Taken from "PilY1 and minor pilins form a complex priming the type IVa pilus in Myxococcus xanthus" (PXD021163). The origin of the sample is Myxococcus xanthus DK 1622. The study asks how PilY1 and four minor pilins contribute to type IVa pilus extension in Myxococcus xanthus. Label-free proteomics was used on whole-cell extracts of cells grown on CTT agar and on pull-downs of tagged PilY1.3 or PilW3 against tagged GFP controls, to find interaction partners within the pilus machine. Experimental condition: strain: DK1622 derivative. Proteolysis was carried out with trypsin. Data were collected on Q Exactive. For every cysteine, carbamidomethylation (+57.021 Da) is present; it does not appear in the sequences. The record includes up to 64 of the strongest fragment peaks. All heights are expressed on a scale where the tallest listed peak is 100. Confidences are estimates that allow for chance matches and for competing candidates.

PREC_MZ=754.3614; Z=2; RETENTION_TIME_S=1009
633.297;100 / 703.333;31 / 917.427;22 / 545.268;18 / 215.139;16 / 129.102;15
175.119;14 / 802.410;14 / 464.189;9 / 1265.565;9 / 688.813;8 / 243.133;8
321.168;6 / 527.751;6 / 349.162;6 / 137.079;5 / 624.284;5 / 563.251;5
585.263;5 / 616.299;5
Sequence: LEPGGHDVSAPEGSR
Estimated confidence: firm
PTMs: none
Chemical formula: C62H98N20O24
Precursor error: +1.3 ppm
Bond coverage: 8 of 14
From protein: Uncharacterized protein (MXAN_4570, Q1D3N5)
Location: 168-182
Explained peaks: 633.297 -> y13²⁺ | 703.333 -> y7 | 917.427 -> y9 | 545.268 -> y5 | 215.139 -> a2 | 175.119 -> y1 | 802.410 -> y8 | 464.189 -> int. PGGHD | 1265.565 -> y13 | 688.813 -> y14-H2O²⁺ | 243.133 -> b2 | 527.751 -> y10²⁺ | 349.162 -> int. PGGH | 624.284 -> y13-H2O²⁺ | 616.299 -> y6